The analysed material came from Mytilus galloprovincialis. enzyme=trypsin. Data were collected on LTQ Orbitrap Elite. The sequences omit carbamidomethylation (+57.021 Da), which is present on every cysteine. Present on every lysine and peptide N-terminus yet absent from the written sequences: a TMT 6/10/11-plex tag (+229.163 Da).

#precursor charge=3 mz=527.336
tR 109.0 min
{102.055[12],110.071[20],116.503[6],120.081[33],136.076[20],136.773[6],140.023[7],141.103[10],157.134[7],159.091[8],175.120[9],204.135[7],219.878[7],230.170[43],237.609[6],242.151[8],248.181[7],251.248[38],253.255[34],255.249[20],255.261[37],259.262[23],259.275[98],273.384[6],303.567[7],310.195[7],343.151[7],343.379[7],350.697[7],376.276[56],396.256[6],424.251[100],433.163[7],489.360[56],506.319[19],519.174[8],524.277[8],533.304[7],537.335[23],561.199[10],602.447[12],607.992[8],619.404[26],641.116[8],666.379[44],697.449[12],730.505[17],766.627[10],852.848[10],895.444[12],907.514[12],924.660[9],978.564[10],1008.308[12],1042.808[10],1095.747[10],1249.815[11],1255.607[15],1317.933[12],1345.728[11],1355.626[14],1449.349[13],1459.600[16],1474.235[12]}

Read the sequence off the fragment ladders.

Converting the precursor at m/z 527.336 (3+) to neutral mass gives 1578.986 Da.

y ladder as read from the C-terminus, with water plus a proton (19.018) as the base:
y1 376.276: +357.258 = K(+229.16)
y2 489.360: +113.084 = L/I
y3 602.447: +113.087 = L/I
y? 730.505: +128.058 = a gap, perhaps Q, or A + G
Remaining mass between the last y ion and MH+: 849.49 = an unread stretch

b ions: N-terminus first, starting mass one proton (1.007):
b2 424.251: +423.244 = a gap, perhaps G + H, after taking off the terminal +229.16
b3 537.335: +113.084 = L/I
b4 666.379: +129.044 = E
b? 907.514: +241.135 = a gap, perhaps L/I + Q
b? 978.564: +71.050 = A
From the last b ion to the whole peptide (MH+ - H2O): 583.42 = an unread stretch

From b 666.379, y 730.505 and the neutral mass: 184.12 = a gap, perhaps A + L/I
From b 907.514, y 730.505 and the neutral mass: 57.02 = G

Putting the steps together: [gap 423.244]LE[gap 184.12]GALLK. This is not a full sequence. Mass does not tell L from I, so L stands for either.

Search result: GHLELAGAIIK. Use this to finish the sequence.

Gap 423.244 -> [+229.1629]-GH (423.243)
Gap 184.12 -> LA (184.121)
Its calculated mass is 1578.986 Da, and the precursor gives 1578.986.

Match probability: 0.99
Identified fragments: 424.251 [b2]; 489.360 [y2]; 376.276 [y1]; 666.379 [b4]; 230.170 [whole tag]; 537.335 [b3]; 110.071 [Imm-H]; 730.505 [y5]; 907.514 [b7]; 102.055 [Imm-E]; 602.447 [y3]; 978.564 [b8]; 242.151 [int LAG]; 396.256 [a2]